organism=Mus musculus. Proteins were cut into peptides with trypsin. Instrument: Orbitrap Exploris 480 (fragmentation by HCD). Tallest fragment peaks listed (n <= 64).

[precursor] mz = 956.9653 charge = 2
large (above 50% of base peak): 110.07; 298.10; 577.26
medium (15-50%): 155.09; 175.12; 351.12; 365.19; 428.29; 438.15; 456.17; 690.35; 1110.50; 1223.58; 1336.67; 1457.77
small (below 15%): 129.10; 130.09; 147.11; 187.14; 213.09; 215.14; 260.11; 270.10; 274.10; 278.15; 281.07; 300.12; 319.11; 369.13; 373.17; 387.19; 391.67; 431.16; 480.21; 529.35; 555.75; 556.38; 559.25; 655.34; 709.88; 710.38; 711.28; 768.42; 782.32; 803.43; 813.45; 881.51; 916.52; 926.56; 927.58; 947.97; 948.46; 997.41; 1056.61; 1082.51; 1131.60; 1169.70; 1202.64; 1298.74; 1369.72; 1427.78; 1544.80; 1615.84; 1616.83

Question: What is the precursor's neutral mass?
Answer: 1911.916 Da, obtained as 2 × (m/z − 1.00728).

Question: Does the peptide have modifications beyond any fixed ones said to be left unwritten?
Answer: Yes, the peptide is modified: carbamidomethylation on C2.

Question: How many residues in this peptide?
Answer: It contains 18 residues.

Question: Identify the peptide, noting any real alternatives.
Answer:
* HC[+57.0215]ASPSAASQLILPDSMK - high

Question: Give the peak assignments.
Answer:
m/z 147.11: y(1)
m/z 278.15: y(2)
m/z 365.19: y(3)
m/z 480.21: y(4)
m/z 577.26: y(5)
m/z 690.35: y(6)
m/z 803.43: y(7)
m/z 916.52: y(8)
m/z 1131.60: y(10)
m/z 1202.64: y(11)
m/z 1457.77: y(14)
m/z 1544.80: y(15)
m/z 1615.84: y(16)
m/z 298.10: b(2)
m/z 369.13: b(3)
m/z 456.17: b(4)
m/z 711.28: b(7)
m/z 782.32: b(8)
m/z 997.41: b(10)
m/z 1110.50: b(11)
m/z 555.75: b(11)^2
m/z 1223.58: b(12)
m/z 1336.67: b(13)
m/z 129.10: y(1)-H2O
m/z 130.09: y(1)-NH3
m/z 559.25: y(5)-H2O
m/z 351.12: b(3)-H2O
m/z 438.15: b(4)-H2O
m/z 270.10: a(2)
m/z 1082.51: a(11)
m/z 213.09: internal PD
m/z 300.12: internal PDS
m/z 319.11: internal C[+57.0215]AS
m/z 431.16: internal PDSM
m/z 110.07: immonium H
m/z 1616.83: y(16) isotope

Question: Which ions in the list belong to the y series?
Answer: y1, y2, y3, y4, y5, y6, y7, y8, y10, y11, y14, y15 and y16.

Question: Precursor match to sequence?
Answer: We calculate m/z 956.9664, so the error is -1.2 ppm.

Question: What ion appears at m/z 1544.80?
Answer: The peak at m/z 1544.80 comes from y(15), that is, the last 15 residues (SPSAASQLILPDSMK), charge 1+.